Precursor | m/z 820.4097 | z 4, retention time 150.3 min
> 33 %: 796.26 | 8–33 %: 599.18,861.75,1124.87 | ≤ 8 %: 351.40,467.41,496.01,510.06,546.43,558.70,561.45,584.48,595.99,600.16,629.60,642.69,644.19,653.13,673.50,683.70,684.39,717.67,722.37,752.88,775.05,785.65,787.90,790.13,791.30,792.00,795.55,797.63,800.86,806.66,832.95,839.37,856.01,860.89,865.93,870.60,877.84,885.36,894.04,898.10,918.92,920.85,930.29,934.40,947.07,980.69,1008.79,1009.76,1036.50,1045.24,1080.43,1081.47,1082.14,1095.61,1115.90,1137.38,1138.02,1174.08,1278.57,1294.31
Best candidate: [TMT6plex]-LGIAVIHGEAQDAESDLVDGRHS[Phospho]PPMVR - 99%
Modified residues: a TMT 6/10/11-plex tag on the N-terminus and phosphorylation on S23
Calculated mass: 3277.6118 Da
Precursor error: -0.6 ppm
Bond coverage: 6 of 27
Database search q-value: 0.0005
From protein: Phosphoribosyl pyrophosphate synthase-associated protein 2 (Prpsap2, Q8R574)
Measured neutral mass: 3277.610 Da
Order not fixed by the main ion series: L1-A4, V5-H7, G8-A10, Q11-A13, E14-D19, G20-S23, P24-R28
Ions assigned: {"precursor-H3PO4++++": 796.26, "b23-H3PO4+++": 861.75, "y5": 599.18, "y21-H3PO4++": 1124.87, "y5 isotope": 600.16, "b19++": 1082.14, "y9++": 558.70, "b10++": 595.99, "b13++": 752.88, "b4": 584.48, "y12-H3PO4++": 673.50, "b7++": 467.41, "y7-H2O": 885.36}

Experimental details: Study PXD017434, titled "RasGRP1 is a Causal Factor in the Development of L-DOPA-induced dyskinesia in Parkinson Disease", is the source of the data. The sample derives from Mus musculus. Sample details: material: striatum; treatment: L-DOPA; extract: phosphopeptide enrichment (Fe-NTA). Protein digestion was performed with trypsin. The peptide ions were fragmented by CID; the mass spectrometer was Orbitrap Fusion. MS2 resolution: low (0.5 m/z tolerance).